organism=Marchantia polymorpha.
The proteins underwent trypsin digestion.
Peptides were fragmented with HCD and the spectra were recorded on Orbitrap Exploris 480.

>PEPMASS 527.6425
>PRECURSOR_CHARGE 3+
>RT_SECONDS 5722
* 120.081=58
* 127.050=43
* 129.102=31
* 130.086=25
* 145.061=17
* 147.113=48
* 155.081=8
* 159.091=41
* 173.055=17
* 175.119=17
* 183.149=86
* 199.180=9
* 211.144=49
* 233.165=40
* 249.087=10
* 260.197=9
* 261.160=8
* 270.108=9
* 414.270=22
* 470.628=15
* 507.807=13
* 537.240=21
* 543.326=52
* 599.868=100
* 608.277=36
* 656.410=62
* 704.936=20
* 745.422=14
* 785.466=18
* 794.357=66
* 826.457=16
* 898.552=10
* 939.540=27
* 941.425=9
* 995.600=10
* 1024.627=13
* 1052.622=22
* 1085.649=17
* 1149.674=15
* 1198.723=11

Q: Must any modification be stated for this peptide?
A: No reportable modification.

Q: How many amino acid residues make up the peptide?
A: 15 residues.

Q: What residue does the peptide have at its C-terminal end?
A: Lysine (K)

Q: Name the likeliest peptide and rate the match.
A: GDPLIAIRPSFPGIK (almost certain, 99%)

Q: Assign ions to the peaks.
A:
* 120.081 = F immonium
* 129.102 = y1-18
* 130.086 = y1-17
* 145.061 = a2
* 147.113 = y1
* 155.081 = internal-PG
* 173.055 = b2
* 183.149 = internal-PL-28
* 211.144 = internal-PL
* 260.197 = y2
* 270.108 = b3
* 414.270 = y4
* 507.807 = y9(2+)
* 543.326 = y10(2+)
* 599.868 = y11(2+)
* 656.410 = y12(2+)
* 704.936 = y13(2+)
* 745.422 = y7
* 1085.649 = y10
* 1198.723 = y11

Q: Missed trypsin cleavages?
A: There are none.

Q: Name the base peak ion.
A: Ion: y11(2+). m/z: 599.868. Corresponds to the last 11 residues (IAIRPSFPGIK), charge 2+.

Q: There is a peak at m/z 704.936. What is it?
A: What appears at m/z 704.936 is y13(2+), namely the last 13 residues (PLIAIRPSFPGIK), charge 2+.

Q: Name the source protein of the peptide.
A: Lipoyl-binding domain-containing protein (AXG93_1335s1120, A0A176W7L6), residues 284 to 298.